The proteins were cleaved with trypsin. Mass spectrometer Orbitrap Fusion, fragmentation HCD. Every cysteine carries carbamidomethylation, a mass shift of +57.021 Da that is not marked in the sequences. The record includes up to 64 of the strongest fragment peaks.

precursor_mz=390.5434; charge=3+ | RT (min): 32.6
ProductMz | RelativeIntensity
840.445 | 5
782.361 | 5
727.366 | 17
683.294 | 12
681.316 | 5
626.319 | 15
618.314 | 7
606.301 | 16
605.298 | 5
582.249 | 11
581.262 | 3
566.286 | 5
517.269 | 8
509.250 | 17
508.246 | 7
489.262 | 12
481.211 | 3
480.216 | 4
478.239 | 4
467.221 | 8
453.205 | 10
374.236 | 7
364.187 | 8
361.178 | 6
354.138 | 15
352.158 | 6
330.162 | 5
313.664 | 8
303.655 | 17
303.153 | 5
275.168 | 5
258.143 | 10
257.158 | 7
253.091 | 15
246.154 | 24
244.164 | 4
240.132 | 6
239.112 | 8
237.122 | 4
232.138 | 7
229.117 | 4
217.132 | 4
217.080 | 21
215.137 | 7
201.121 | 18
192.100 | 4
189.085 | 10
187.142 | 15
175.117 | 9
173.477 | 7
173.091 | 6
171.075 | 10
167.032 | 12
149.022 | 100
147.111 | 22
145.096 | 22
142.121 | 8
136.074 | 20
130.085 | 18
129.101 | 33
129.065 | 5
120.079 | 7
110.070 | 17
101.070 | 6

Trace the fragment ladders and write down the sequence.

A precursor at m/z 390.5434 with charge 3+ means a neutral mass of 1168.608 Da.

y series read C-terminus first; origin at water plus a proton (19.018):
y1 147.111: +128.093 = K
y2 275.168: +128.057 = Q
y3 374.236: +99.068 = V
y4 489.262: +115.026 = D
y5 626.319: +137.057 = H
y6 727.366: +101.047 = T
y7 840.445: +113.079 = L/I
Mass difference, last y ion to MH+: 329.17 = a stretch of undetermined residues

The b ions, taken from the N-terminus, build up from a proton (1.007):
b2 215.137: +214.130 = a gap that could be L/I + T
b3 330.162: +115.025 = D

Together the steps give <gap 214.130>DLTHDVQK, with each open stretch written as its mass. Read L as L or I.

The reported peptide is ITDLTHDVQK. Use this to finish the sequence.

214.130 = IT (calculated 214.132)
Its calculated mass is 1168.609 Da, and the precursor gives 1168.608.

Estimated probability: 0.99
Fragment assignments:
imm. Q	101.07
imm. H	110.07
y1-H2O	129.10
y1-NH3	130.09
y1	147.11
a2	187.14
b2	215.14
y2-H2O	257.16
y2-NH3	258.14
y2	275.17
y5 2+	313.66
b3	330.16
internal HDV	352.16
internal THD	354.14
y6 2+	364.19
y3	374.24
internal THDV	453.21
internal DLTH	467.22
y8 2+	478.24
internal HDVQ	480.22
y4	489.26
y5	626.32
y6	727.37
y7	840.45